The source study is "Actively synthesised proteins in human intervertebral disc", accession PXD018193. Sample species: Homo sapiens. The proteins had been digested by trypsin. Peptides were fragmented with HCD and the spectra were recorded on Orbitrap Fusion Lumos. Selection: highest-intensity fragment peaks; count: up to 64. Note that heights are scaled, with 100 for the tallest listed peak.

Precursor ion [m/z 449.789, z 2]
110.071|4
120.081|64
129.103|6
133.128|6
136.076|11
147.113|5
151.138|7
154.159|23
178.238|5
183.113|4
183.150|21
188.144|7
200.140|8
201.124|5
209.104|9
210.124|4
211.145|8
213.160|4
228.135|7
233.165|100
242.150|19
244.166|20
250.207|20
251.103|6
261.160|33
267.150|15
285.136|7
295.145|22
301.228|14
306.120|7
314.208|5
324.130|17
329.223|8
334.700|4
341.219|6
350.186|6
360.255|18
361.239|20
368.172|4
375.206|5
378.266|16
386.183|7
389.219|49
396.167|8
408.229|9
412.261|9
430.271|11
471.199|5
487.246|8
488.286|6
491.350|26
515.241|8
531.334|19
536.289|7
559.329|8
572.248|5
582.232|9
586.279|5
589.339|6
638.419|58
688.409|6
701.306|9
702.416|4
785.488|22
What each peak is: y1 (151.14); y2 (250.21); y3 (378.27); y4 (491.35); y5 (638.42); y6 (785.49); b2 (261.16); b3 (408.23); y1-H2O (133.13); y3-H2O (360.26); y3-NH3 (361.24); a2 (233.17); int. QV-CO (200.14); int. QV (228.14); int. LQ (242.15); int. FF-CO (267.15); int. FF (295.15); int. LQV (341.22); int. FLQ (389.22); int. FLQV (488.29); int. FFLQ (536.29); imm. F (120.08)
Suggested sequence: LFFLQVK[Label:2H(4)]
ID confidence: 99%
Molecular formula: C46H67[2H]4N9O9
Calculated mass: 897.5626 Da
Intensity explained: 61%
Backbone bonds with an ion: 6 of 6
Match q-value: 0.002
Observed mass: 897.563 Da
Order not fixed by the main ion series: none